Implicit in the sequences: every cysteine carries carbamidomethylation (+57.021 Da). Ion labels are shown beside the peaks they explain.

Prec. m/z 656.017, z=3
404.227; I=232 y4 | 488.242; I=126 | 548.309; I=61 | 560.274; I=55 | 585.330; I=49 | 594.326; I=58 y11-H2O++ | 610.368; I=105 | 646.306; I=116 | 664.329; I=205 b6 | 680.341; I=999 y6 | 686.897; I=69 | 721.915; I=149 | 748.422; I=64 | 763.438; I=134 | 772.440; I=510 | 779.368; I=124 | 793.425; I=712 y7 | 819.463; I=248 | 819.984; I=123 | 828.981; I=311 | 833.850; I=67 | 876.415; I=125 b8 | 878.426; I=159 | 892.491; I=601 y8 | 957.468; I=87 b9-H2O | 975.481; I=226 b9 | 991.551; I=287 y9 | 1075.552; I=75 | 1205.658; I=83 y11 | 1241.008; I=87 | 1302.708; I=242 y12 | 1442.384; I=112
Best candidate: LQYTSAPDVVVLFEAASR (prob. 90%)
PTMs: none
Molecular formula: C89H140N22O28
Monoisotopic mass: 1965.0207 Da
Matched intensity: 58%
Backbone bonds with an ion: 8 of 17
Stretches of unproven order: L1-A6, F13-E14, A15-R18

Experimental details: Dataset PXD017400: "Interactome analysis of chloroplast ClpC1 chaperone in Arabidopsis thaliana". In terms of species, the sample is from Arabidopsis thaliana. Sample conditions: material: rosette leaf, StrepTactin affinity eluate. Digestion protease: trypsin. Measured on Q Exactive.